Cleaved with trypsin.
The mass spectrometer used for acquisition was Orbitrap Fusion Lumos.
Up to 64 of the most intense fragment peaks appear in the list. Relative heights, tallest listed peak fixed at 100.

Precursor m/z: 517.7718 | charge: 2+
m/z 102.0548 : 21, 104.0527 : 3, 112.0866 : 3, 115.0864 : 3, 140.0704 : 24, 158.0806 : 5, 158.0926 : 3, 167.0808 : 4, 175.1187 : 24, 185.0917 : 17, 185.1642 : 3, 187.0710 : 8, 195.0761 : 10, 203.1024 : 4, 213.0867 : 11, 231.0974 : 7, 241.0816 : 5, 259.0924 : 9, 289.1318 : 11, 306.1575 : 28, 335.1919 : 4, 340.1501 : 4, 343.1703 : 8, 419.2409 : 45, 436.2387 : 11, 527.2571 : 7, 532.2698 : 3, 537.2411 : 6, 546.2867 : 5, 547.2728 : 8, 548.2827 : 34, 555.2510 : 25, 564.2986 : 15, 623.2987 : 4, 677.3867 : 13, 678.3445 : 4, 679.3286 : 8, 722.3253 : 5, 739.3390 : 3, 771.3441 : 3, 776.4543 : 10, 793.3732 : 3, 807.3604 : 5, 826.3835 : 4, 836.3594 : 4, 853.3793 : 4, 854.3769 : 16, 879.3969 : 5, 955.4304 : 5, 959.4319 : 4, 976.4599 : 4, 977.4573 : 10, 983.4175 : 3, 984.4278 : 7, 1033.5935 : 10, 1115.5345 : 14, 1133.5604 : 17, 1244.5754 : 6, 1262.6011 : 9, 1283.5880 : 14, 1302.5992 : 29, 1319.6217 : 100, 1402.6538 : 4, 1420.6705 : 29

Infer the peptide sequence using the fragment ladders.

Precursor (2+) at m/z 517.7718: neutral mass 1033.529 Da.

y series, read from the C-terminus, beginning at water plus a proton (19.018):
y ion 335.1919: +316.1741 = a stretch that the mass alone does not identify
y ion 436.2387: +101.0468 = T
y ion 564.2986: +128.0599 = Q
y ion 677.3867: +113.0881 = L/I
y ion 776.4543: +99.0676 = V
Delta (MH+ - last y): 258.08 = maybe E + E

Partial sequence: <258.08>VLQT<316.1741>. I and L are not distinguished.

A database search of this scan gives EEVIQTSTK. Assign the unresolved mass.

- EE: calculated 258.085, observed 258.08
- STK: calculated 316.175, observed 316.1741
The whole peptide comes to 1033.529 Da, against 1033.529 measured.

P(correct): 0.99
Assigned peaks: 102.0548 a1, 231.0974 a2, 241.0816 b2-H2O, 259.0924 b2, 335.1919 y3, 340.1501 b3-H2O, 436.2387 y4, 546.2867 y5-H2O, 547.2728 y5-NH3, 564.2986 y5, 677.3867 y6, 776.4543 y7